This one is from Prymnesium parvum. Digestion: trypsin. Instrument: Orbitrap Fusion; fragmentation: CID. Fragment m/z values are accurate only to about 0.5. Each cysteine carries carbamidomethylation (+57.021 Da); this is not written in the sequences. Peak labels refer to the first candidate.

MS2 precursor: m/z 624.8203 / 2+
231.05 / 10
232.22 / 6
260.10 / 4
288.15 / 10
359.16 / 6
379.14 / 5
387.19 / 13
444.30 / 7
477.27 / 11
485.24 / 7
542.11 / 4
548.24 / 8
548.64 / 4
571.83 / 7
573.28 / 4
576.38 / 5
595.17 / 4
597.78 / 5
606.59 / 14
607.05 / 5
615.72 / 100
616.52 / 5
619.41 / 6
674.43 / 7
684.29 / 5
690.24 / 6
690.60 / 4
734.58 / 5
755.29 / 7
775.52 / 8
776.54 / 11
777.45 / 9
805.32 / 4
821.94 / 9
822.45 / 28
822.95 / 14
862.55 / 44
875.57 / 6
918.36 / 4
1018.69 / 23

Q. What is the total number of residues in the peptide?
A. 12 residues long.

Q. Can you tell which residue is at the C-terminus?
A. Arginine [R].

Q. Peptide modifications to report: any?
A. No.

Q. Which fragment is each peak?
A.
232.22,y2
444.30,y4
573.28,y5
674.43,y6
775.52,y7
862.55,y8
1018.69,y10
231.05,b2
288.15,b3
387.19,b4
805.32,b8
918.36,b9
260.10,a3
359.16,a4
615.72,precursor-H2O++

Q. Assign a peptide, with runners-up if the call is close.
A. {"TEGVSTTEIVGR": "99%"}

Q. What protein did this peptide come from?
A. ethanolamine-phosphate cytidylyltransferase (AB1Y20_008289, A0AB34IU92), residues 228 to 239.

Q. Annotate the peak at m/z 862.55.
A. The identity of the m/z 862.55 peak is y8: the last 8 residues (STTEIVGR), charge 1+.

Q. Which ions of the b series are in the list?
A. b2, b3, b4, b8 and b9.